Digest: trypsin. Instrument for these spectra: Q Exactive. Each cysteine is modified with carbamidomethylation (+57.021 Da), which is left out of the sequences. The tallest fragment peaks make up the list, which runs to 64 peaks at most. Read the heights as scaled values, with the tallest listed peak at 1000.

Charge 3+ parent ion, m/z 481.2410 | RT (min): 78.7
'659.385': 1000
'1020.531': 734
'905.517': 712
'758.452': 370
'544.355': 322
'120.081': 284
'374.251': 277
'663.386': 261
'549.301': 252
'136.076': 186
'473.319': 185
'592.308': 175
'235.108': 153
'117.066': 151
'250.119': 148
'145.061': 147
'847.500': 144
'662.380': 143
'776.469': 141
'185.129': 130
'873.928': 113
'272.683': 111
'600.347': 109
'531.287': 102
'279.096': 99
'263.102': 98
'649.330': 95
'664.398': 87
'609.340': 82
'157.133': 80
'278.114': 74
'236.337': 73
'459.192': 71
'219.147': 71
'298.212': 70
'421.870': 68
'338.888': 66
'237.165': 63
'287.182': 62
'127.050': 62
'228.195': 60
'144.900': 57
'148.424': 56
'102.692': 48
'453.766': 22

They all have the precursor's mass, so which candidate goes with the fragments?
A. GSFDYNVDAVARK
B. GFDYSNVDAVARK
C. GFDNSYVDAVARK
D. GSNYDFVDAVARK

The answer is D, GSNYDFVDAVARK. Matches among the b and y ions: 9 for A, 7 for B, 7 for C and 11 for D.

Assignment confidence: 0.99
Fragment ions:
117.066  a2
120.081  immonium F
127.050  b2-H2O
136.076  immonium Y
145.061  b2
235.108  int. DF-CO
237.165  y4(2+)
250.119  int. NY-CO
263.102  int. DF
272.683  y5(2+)
278.114  int. NY
279.096  int. YD
374.251  y3
473.319  y4
544.355  y5
592.308  y10(2+)
649.330  y11(2+)
659.385  y6
758.452  y7
905.517  y8